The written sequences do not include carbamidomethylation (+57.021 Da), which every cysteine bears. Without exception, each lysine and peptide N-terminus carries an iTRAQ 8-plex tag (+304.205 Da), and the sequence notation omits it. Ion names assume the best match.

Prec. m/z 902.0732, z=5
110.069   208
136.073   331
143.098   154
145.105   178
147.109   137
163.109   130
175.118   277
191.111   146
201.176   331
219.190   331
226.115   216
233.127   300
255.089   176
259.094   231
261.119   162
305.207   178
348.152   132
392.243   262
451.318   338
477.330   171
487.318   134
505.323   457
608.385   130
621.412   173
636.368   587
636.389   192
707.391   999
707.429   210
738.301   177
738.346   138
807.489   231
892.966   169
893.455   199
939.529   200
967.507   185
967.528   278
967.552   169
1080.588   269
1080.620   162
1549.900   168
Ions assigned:
451.318 y1
621.412 y3
807.489 y5
1549.900 y12
392.243 b1
505.323 b2
636.368 b3
967.528 b6
1080.620 b7
487.318 b2-H2O
477.330 a2
608.385 a3
939.529 a6
348.152 int(SPY)
110.069 Imm-H
136.073 Imm-Y
Possible peptides: {"SLMAPYLPQGGTGGGGSPYSEGGALYALGLIHANHGEGIK": "60%"}

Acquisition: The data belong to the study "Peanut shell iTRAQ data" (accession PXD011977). Source organism: Arachis hypogaea. Conditions of this sample: run type: fraction series; material: shell; extract: high-pH reversed-phase peptide fraction; itraq channels: mixed treatment conditions. Digestion: trypsin. Run on TripleTOF 5600.